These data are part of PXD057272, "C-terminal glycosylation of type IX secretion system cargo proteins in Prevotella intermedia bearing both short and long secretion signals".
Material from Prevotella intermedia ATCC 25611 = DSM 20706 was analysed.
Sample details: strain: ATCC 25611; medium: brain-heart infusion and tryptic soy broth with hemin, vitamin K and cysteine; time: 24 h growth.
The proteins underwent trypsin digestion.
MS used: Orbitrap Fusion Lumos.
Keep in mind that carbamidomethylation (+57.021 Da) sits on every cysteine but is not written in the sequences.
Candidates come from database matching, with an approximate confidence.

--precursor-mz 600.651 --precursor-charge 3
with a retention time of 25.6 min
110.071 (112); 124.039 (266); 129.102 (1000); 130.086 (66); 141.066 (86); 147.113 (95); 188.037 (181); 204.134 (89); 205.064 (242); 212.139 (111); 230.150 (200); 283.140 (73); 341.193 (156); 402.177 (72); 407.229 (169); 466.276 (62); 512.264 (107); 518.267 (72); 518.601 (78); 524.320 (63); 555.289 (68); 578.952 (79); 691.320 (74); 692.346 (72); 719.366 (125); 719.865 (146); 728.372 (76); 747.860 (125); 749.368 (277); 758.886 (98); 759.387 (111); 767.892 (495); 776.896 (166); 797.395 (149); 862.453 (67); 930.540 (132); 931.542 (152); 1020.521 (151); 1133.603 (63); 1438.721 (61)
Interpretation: unidentified